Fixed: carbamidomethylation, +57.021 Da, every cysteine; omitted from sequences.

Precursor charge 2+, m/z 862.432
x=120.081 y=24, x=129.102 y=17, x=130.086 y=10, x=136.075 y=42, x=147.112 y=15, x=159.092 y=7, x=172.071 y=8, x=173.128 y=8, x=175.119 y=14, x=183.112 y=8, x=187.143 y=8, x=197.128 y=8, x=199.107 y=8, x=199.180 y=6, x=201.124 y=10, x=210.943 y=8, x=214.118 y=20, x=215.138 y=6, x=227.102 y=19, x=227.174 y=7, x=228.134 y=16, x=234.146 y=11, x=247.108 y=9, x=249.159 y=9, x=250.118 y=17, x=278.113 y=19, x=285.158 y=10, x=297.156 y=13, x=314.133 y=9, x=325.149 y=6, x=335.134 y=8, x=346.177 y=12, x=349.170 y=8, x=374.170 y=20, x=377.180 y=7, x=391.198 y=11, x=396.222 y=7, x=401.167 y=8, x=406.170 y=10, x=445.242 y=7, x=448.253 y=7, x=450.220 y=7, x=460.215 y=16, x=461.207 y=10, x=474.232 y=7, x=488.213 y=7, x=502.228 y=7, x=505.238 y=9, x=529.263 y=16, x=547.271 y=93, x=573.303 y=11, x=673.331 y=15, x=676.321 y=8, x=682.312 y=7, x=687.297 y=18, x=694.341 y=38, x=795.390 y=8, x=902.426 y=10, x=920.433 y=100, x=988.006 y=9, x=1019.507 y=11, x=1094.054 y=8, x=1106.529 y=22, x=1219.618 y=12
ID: GAVNYLSVPEFPTDSK
Reliability: 99%
Alternative assignments: n/a
Modified residues: none | Chemical formula: C78H118N18O26 | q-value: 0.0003 | Order not shown by the fragments: G1-V3, N4-Y5, P9-E10
Identified fragments:
y1: 147.112
y2: 234.146
y3: 349.170
y4: 450.220
y5: 547.271
y6: 694.341
y8: 920.433
y9: 1019.507
y10: 1106.529
y11: 1219.618
b3: 228.134
b5: 505.238
y1-18: 129.102
y1-17: 130.086
y5-18: 529.263
y6-18: 676.321
y8-18: 902.426
b4-17: 325.149
b5-17: 488.213
LS-28 internal: 173.128
LS-18 internal: 183.112
VP internal: 197.128
PT internal: 199.107
LS internal: 201.124
VN internal: 214.118
PE internal: 227.102
NY-28 internal: 250.118
NY internal: 278.113
PTD internal: 314.133
FPT internal: 346.177
PEF internal: 374.170
VNY internal: 377.180
NYL internal: 391.198
PTDS internal: 401.167
PEFPTD internal: 687.297
imm. F: 120.081
imm. Y: 136.075

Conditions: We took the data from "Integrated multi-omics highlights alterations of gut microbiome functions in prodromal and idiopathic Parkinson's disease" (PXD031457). Sample conditions: organism: human gut metagenome; material: feces. Digestion protease: trypsin. Analysis was carried out on Q Exactive HF.